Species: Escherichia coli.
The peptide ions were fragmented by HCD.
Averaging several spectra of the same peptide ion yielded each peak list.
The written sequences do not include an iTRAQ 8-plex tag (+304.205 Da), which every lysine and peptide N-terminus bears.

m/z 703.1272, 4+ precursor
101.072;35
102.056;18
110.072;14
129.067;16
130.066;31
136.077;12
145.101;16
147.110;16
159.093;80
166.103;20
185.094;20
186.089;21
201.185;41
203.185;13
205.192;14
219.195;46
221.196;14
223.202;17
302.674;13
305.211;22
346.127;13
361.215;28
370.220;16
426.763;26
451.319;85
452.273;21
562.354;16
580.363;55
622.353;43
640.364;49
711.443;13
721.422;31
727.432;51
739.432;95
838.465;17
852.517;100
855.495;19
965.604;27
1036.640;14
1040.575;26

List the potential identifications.
1. FTSVILATTEDTWGQQFEK (0.99)

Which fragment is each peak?
immonium Q = 101.072 | immonium E = 102.056 | immonium W = 159.093 | int GQ = 186.089 | whole tag = 305.211 | int TED = 346.127 | y1 = 451.319 | y2-H2O = 562.354 | y2 = 580.363 | b3-H2O = 622.353 | b3 = 640.364 | a4 = 711.443 | b4-H2O = 721.422 | y3 = 727.432 | b4 = 739.432 | y4-NH3 = 838.465 | b5 = 852.517 | y4 = 855.495 | b6 = 965.604 | b7 = 1036.640 | y6 = 1040.575

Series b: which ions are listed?
b3, b4, b5, b6 and b7.

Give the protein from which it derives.
Uncharacterized protein YpfJ (ypfJ, P64429), residues 82 to 100.

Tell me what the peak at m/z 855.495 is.
The ion y4 gives the peak at m/z 855.495; it corresponds to the last 4 residues (QFEK), charge 1+.

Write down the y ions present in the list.
y1, y2, y3, y4 and y6.